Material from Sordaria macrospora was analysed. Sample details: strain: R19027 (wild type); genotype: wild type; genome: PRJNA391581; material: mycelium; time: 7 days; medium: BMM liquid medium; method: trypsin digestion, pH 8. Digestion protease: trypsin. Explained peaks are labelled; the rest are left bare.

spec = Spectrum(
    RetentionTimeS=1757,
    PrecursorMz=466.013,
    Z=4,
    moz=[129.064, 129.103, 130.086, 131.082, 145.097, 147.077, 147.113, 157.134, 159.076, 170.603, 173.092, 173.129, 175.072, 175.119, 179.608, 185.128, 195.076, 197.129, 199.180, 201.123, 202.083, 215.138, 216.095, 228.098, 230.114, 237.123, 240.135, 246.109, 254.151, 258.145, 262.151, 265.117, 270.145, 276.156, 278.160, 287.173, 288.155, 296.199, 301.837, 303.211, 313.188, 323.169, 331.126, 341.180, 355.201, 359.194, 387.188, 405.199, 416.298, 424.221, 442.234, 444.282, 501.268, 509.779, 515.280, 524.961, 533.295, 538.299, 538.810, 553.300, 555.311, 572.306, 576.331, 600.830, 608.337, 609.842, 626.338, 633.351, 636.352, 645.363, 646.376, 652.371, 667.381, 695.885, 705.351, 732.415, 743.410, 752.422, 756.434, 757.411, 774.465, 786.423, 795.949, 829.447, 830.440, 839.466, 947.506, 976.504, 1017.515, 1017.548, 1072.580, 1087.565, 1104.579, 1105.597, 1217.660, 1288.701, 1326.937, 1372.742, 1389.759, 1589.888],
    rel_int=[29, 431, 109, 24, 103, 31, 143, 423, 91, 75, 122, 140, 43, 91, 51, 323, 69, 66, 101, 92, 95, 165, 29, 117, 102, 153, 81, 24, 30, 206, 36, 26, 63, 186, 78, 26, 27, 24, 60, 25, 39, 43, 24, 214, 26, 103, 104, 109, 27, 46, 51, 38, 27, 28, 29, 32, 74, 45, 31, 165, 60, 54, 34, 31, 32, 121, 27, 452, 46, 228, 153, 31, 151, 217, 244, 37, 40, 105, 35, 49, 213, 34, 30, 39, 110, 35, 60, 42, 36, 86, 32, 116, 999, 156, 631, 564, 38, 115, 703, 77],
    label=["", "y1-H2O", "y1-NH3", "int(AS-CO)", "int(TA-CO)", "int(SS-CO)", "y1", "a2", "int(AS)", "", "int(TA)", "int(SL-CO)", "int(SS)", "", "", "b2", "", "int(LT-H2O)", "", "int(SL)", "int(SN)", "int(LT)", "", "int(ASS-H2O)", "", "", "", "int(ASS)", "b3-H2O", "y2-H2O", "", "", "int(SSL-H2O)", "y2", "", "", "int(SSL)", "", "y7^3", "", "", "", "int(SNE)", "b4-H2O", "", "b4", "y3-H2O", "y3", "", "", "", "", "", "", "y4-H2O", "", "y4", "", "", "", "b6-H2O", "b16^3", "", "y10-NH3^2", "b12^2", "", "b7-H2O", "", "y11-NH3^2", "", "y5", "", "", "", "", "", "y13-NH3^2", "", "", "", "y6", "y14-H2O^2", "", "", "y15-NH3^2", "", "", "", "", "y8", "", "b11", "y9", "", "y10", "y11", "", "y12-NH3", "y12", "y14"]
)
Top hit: IASSLTALSNEKLKEEK 99%
Modified residues: none; Formula: C80H141N21O29; Monoisotopic mass: 1860.0204 Da; Share of listed intensity explained: 68%; Organism: Sordaria macrospora; Neutral mass: 1860.023 Da; Order not fixed by the main ion series: I1-A2
Probable second peptide in the scan: TQEISNLKNTVGC[Carbamidomethyl]LKR (4+), giving y1 175.119, b2 230.114, y3 416.298, y4 576.331, y5 633.351, y6 732.415, y8 947.506